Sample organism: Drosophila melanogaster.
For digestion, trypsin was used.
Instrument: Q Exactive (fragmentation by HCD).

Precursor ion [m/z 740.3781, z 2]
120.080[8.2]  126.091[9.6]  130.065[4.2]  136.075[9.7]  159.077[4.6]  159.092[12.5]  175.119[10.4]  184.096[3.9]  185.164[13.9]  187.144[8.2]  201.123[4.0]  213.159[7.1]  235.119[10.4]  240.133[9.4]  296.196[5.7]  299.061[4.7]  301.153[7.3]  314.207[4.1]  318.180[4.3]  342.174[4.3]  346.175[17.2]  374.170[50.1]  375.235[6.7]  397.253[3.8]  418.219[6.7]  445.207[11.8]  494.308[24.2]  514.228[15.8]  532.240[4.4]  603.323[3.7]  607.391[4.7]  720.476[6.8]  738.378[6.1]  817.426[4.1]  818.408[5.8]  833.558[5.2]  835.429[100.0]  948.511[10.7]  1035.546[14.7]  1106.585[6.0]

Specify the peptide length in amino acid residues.
13 residues long.

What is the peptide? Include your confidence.
[Gln->pyro-Glu]-QYVASLPSFESIR
Posterior probability: 99%
Also possible: none found

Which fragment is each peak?
y1 175.119; y3 375.235; y6 738.378; y7 835.429; y7^2 418.219; y8 948.511; y9 1035.546; y10 1106.585; b3 374.170; b4 445.207; b5 532.240; y7-18 817.426; y7-17 818.408; b5-18 514.228; a3 346.175; int AS 159.077; int SL 201.123; F immonium 120.080; Y immonium 136.075
Likely interfering peptide: VITIQDTEAGNELILLPHLK/3 at m/z 739.76, with b2 213.159; b3 314.207; y3 397.253; y4 494.308; y5 607.391; y6 720.476; y7 833.558